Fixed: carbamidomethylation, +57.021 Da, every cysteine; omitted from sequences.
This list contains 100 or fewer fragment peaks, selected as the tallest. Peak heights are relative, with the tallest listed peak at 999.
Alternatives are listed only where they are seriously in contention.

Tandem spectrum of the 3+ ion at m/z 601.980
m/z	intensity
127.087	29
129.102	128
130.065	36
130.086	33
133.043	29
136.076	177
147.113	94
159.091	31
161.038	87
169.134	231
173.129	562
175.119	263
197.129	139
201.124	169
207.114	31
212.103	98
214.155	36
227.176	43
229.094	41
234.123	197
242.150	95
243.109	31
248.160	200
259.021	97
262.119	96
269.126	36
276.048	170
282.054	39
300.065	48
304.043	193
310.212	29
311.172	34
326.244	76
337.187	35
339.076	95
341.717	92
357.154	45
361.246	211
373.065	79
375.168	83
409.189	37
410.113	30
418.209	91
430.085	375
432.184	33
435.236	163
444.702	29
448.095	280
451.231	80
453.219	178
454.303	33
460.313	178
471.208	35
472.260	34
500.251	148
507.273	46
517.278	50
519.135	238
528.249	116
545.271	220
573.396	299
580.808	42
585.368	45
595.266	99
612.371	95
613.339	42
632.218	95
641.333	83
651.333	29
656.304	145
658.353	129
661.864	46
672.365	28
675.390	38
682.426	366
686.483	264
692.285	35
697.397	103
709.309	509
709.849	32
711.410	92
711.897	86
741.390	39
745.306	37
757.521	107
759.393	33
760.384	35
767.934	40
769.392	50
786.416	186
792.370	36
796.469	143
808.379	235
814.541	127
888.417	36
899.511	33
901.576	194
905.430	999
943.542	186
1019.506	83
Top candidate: LGPNYLQIPVNCPYR
Match confidence: firm, 99%
Formula: C82H126N22O22S | Monoisotopic mass: 1802.9138 Da | Backbone bonds with an ion: 9 of 14 | Precursor neutral mass: 1802.918 Da | Order not shown by the fragments: L1-Y5, P13-Y14
Fragment matches: 175.12 y1; 435.24 y3; 595.27 y4; 709.31 y5; 808.38 y6; 905.43 y7; 453.22 y7^2; 545.27 b5; 658.35 b6; 786.42 b7; 418.21 y3-17; 692.29 y5-17; 444.70 y7-17^2; 528.25 b5-17; 641.33 b6-17; 769.39 b7-17; 517.28 a5; 269.13 internal GPN; 310.21 internal IPV; 311.17 internal PVN; 375.17 internal PNY; 133.04 imm. C(cam); 136.08 imm. Y

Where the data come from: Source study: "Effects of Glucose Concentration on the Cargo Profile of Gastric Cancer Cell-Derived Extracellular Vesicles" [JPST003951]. The sample was obtained from Mus musculus. The study asks how glucose availability shapes the cargo of extracellular vesicles released by gastric cancer cells. GAN-KP mouse gastric cancer cells were cultured in normal glucose, high glucose or long-term high glucose (a model of chronic diabetes), and EVs from the conditioned media were profiled by proteomics and transcriptomics. Recorded for this sample: strain: GAN-KP gastric cancer cells; material: extracellular vesicles from conditioned medium. Protease used: trypsin. Measurements were performed with Q Exactive as the instrument.